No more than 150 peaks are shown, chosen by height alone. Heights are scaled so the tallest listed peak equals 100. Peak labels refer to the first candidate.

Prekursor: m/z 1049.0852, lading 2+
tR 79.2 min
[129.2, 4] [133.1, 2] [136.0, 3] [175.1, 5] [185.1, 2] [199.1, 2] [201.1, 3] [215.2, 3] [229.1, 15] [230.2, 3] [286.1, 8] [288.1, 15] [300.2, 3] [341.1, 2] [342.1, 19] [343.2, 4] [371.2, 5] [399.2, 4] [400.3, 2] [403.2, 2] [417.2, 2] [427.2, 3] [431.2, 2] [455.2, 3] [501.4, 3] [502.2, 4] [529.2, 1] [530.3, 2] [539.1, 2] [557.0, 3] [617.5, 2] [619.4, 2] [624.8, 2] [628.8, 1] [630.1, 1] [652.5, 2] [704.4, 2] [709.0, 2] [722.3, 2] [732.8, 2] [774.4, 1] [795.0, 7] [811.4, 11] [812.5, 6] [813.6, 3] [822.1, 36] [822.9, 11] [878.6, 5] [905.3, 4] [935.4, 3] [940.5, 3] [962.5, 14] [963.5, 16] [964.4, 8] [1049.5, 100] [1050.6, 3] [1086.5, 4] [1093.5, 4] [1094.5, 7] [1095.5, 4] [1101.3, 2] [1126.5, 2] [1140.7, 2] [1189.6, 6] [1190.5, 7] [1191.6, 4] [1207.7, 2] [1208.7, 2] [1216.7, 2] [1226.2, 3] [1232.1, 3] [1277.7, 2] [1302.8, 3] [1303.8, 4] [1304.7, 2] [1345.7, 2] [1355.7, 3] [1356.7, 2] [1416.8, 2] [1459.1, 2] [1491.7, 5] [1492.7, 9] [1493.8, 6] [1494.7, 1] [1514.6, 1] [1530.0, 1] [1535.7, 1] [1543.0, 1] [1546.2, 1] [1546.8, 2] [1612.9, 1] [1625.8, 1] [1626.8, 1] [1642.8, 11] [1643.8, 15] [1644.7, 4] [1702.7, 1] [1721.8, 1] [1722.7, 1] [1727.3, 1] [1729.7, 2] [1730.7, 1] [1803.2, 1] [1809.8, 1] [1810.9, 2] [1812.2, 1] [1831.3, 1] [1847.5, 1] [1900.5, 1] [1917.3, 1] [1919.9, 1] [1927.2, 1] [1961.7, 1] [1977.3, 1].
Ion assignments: y1 +R at 175.1; y2 +L at 288.1; y3 +D at 403.2; y4 +V at 502.2; y7 +PIV at 811.4; y9 +FK at 1086.5; y12 +NSE at 1416.8; y12++ at 709.0; y14 +PE at 1642.8; y14++ at 822.1; y15++ +L at 878.6; y16++ +L at 935.4; b2 +VE at 229.1; b3 +L at 342.1; b4 +L at 455.2; b16 at 1809.8; b17++ +L at 962.5; y14-NH3 at 1625.8; a2 at 201.1; a4 at 427.2; a12 at 1355.7; y7 13C at 812.5; y14-NH3 13C at 1626.8
Peptide matches:
- VELLPENSEFKPIVVDLR, probability 0.99
Modifications: none
Calculated monoisotopic mass: 2096.1518 Da
Error: +1.9 ppm
Cleavages seen: 10 of 17
Precursor neutral mass: 2096.156 Da

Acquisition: Proteins were digested with trypsin. Fragmentation by HCD; spectra measured on Orbitrap Fusion. Expect fragment mass errors of up to 0.5 m/z.